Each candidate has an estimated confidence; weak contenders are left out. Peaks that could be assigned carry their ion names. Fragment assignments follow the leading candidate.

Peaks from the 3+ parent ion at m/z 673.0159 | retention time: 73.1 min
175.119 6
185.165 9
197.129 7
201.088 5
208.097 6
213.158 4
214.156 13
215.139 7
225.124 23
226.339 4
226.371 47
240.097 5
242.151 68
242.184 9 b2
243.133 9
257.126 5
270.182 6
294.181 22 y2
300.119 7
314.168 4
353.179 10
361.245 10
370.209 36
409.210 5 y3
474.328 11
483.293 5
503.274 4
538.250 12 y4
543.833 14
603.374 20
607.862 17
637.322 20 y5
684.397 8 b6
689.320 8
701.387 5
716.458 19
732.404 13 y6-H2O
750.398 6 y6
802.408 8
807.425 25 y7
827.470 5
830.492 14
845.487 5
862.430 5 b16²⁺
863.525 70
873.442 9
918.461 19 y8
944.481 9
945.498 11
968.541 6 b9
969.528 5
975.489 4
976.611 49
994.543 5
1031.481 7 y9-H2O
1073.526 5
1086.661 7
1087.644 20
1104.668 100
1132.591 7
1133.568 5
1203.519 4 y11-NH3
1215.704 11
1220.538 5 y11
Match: LKLEAELGNMQ[Ammonia-loss]GLVEDFK
Confidence in the match: leaning, 70%
Next best: -

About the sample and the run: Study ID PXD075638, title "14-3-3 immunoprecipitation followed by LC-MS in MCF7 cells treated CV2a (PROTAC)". Sample species: Homo sapiens. Pan-14-3-3 antibody immunoprecipitation from 1 mg lysate on protein A/G magnetic beads, on-bead trypsin digestion, C18 desalting; nanoLC C18 50 cm, 68 min gradient, Orbitrap Exploris 480, DDA HCD positive mode. Sample details: strain: MCF7; material: cells; extract: pan-14-3-3 immunoprecipitation. Protease for the digest: trypsin. Which instrument and fragmentation? Orbitrap Exploris 480 and HCD.